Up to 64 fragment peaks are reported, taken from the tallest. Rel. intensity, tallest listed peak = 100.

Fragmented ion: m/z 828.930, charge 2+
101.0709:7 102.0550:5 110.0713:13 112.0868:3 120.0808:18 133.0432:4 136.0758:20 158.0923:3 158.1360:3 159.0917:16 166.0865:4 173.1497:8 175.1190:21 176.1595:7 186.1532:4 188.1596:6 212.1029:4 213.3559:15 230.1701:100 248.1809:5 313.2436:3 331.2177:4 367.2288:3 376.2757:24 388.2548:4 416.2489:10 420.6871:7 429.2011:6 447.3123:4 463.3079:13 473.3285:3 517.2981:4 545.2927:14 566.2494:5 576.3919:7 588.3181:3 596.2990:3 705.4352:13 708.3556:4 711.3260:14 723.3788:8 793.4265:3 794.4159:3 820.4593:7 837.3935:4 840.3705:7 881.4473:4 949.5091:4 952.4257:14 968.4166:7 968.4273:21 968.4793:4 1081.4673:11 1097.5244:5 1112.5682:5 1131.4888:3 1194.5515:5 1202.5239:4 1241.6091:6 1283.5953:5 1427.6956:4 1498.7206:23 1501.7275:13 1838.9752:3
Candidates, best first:
  [TMT6plex]-WEYEN[Deamidated]ELSK[TMT6plex], 99%
Formula: C70[13C]8H115N13[15N]2O24
Share of listed intensity explained: 49%
Bond coverage: 8 of 8
From protein: Desmoplakin (DSP, P15924)
Location: 1342-1350
Protein's organism: Homo sapiens
Measured neutral mass: 1655.845 Da
Order not fixed by the main ion series: none
Fragment ions:
376.2757  y1+ +K[TMT6plex]
463.3079  y2+ +S
576.3919  y3+ +L
705.4352  y4+ +E
820.4593  y5+ +N[Deamidated]
949.5091  y6+ +E
1112.5682  y7+ +Y
1241.6091  y8+ +E
416.2489  b1+ +[TMT6plex]-W
545.2927  b2+ +E
708.3556  b3+ +Y
837.3935  b4+ +E
952.4257  b5+ +N[Deamidated]
1081.4673  b6+ +E
1194.5515  b7+ +L
388.2548  a1+
517.2981  a2+
102.0550  E immonium
136.0758  Y immonium
159.0917  W immonium
230.1701  whole tag

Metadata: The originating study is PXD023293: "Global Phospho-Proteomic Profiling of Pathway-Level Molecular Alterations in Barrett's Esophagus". Derived from Homo sapiens. Sample conditions: material: esophageal biopsy; multiplexed: Barrett's esophagus, paired adjacent normal and non-Barrett's control biopsies. Proteins were cut into peptides with trypsin. Spectra from Q Exactive HF-X. Processing: isotope clusters collapsed and converted to charge 1; other peaks left as measured.